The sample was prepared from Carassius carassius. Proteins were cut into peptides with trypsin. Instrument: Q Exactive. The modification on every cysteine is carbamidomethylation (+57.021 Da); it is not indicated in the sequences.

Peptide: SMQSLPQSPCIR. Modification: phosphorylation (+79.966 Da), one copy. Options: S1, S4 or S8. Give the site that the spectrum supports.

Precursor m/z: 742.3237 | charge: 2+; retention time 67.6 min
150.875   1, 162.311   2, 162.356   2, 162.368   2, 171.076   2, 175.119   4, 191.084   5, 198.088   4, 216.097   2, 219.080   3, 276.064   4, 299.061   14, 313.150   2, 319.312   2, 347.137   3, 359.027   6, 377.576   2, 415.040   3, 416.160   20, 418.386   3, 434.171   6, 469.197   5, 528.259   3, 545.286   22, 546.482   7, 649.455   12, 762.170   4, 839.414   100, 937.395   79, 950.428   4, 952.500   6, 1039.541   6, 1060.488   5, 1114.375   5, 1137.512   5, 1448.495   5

Localization to S8 is in line with b4+ at 434.171, y7++ at 469.197 and y7+ at 937.395; localization to S4 is not. When tested against b4+ at 434.171, y7+ at 937.395 and y9+ at 1137.512, the placement at S8 holds and the placement at S1 does not. With the modification at S8, the peptide reads SMQSLPQS[Phospho]PCIR.

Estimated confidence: 99%
Annotated peaks: 839.414 y7-H3PO4+; 937.395 y7+; 545.286 y4+; 416.160 b4-H2O+; 1039.541 y9-H3PO4+; 952.500 y8-H3PO4+; 434.171 b4+; 191.084 a2+; 1137.512 y9+; 469.197 y7++; 198.088 internal QS-H2O; 175.119 y1+; 528.259 y4-NH3+; 347.137 b3+; 219.080 b2+; 216.097 internal QS